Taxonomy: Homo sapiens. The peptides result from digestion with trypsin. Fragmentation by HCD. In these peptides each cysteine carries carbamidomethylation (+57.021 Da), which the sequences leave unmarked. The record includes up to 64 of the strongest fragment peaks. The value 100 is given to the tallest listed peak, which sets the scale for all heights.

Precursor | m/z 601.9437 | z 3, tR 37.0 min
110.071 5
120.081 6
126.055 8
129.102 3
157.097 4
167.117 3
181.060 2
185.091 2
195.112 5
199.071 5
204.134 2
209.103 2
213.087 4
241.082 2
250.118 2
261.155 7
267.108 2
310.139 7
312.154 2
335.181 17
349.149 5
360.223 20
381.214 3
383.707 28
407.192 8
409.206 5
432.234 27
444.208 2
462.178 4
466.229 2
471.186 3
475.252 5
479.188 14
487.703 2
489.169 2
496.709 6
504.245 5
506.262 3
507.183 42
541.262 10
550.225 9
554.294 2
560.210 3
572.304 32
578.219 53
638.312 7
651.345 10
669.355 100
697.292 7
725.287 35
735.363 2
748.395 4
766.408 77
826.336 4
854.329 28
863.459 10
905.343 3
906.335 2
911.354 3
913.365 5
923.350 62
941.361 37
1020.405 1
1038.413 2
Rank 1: (pyro)-QEEHAFESPPPPDVGGK - 99%
Modifications: cyclisation to pyroglutamate on the N-terminus
Formula: C80H114N20O28
Theoretical neutral mass: 1802.8111 Da
Bond coverage: 13 of 16
Protein's organism: Homo sapiens
Neutral mass: 1802.809 Da
Ion assignments:
| m/z | ion |
|---|---|
| 204.134 | y_2+ |
| 261.155 | y_3+ |
| 360.223 | y_4+ |
| 475.252 | y_5+ |
| 572.304 | y_6+ |
| 669.355 | y_7+ |
| 335.181 | y_7++ |
| 766.408 | y_8+ |
| 383.707 | y_8++ |
| 863.459 | y_9+ |
| 432.234 | y_9++ |
| 241.082 | b_2+ |
| 507.183 | b_4+ |
| 578.219 | b_5+ |
| 725.287 | b_6+ |
| 854.329 | b_7+ |
| 941.361 | b_8+ |
| 471.186 | b_8++ |
| 1038.413 | b_9+ |
| 129.102 | y_1-H2O+ |
| 554.294 | y_6-H2O+ |
| 651.345 | y_7-H2O+ |
| 748.395 | y_8-H2O+ |
| 489.169 | b_4-H2O+ |
| 560.210 | b_5-H2O+ |
| 923.350 | b_8-H2O+ |
| 462.178 | b_8-H2O++ |
| 1020.405 | b_9-H2O+ |
| 213.087 | a_2+ |
| 479.188 | a_4+ |
| 550.225 | a_5+ |
| 697.292 | a_6+ |
| 826.336 | a_7+ |
| 913.365 | a_8+ |
| 157.097 | internal VG |
| 167.117 | internal PP-CO |
| 185.091 | internal SP |
| 195.112 | internal PP |
| 209.103 | internal HA |
| 267.108 | internal EH |
| 310.139 | internal PPD |
| 312.154 | internal PDV |
| 407.192 | internal PPPD |
| 409.206 | internal PPDV |
| 466.229 | internal PPDVG |
| 504.245 | internal PPPPD |
| 506.262 | internal PPPDV |
| 110.071 | immonium H |
| 120.081 | immonium F |